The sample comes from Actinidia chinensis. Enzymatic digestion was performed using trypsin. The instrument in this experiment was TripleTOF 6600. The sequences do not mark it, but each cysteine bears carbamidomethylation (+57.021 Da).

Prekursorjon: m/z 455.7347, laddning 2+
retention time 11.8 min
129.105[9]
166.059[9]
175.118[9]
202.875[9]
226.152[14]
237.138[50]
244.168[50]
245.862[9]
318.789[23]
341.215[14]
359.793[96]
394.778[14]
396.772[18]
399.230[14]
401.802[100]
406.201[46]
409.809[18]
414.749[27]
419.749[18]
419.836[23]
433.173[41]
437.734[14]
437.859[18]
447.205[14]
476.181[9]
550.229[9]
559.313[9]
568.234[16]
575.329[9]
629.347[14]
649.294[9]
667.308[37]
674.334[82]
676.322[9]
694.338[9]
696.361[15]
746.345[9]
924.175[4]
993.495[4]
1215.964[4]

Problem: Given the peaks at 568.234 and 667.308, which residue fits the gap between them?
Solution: A gap of 99.074 fits valine (V), residue mass 99.068.

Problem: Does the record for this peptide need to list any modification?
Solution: Negative.

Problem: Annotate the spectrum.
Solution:
- y2, 244.168
- y5, 559.313
- y6, 674.334
- y7++, 406.201
- b2, 237.138
- b5, 568.234
- b6, 667.308
- b5-H2O, 550.229
- b6-H2O, 649.294
- b7-H2O, 746.345

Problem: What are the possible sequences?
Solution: VHDESVPK 99%

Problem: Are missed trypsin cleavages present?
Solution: It has none.

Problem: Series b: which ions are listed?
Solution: b2, b5 and b6.

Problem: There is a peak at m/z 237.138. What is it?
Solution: The ion b2 accounts for m/z 237.138: the first 2 residues (VH), charge 1+.